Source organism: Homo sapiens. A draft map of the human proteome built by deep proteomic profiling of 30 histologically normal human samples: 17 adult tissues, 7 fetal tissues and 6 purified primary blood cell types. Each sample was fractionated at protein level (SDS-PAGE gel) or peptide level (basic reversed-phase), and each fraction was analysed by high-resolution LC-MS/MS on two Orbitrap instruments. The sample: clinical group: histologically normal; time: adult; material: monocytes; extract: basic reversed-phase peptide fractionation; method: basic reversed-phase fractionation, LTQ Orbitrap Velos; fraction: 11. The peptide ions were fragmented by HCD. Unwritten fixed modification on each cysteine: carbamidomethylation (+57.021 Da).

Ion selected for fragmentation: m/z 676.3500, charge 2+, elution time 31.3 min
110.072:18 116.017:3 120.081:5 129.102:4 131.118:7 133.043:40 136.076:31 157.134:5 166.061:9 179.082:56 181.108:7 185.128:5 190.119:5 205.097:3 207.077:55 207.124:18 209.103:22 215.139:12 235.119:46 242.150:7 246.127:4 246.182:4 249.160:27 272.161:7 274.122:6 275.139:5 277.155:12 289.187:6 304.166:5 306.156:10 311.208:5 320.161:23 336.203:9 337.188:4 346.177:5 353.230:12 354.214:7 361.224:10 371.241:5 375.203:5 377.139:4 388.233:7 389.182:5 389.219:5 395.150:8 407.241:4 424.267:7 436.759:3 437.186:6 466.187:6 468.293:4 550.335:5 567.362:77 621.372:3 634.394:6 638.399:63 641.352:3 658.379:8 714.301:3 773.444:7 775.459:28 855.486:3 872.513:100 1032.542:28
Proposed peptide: (carb)-YICPHAPVRPV 99%
Chemical formula: C61H94N18O15S
Calculated mass: 1350.6867 Da
Matched intensity: 78%
Bonds covered: 8 of 10
Species: Homo sapiens
Measured neutral mass: 1350.685 Da
What each peak is: imm(H) (110.072) | imm(C(cam)) (133.043) | imm(Y) (136.076) | a1+ (179.082) | int. HA-CO (181.108) | b1+ (207.077) | int. PH-CO (207.124) | int. HA (209.103) | y2+ (215.139) | int. PH (235.119) | int. IC-CO (246.127) | int. IC (274.122) | int. PHA (306.156) | b2+ (320.161) | y3-H2O+ (353.230) | y3-NH3+ (354.214) | y3+ (371.241) | y7++ (388.233) | int. CPH (395.150) | int. APVR (424.267) | y8++ (436.759) | int. CPHA (466.187) | y5-NH3+ (550.335) | y5+ (567.362) | y6-NH3+ (621.372) | y6+ (638.399) | int. PHAPVR (658.379) | b5+ (714.301) | y7+ (775.459) | y8-NH3+ (855.486) | y8+ (872.513) | y9+ (1032.542)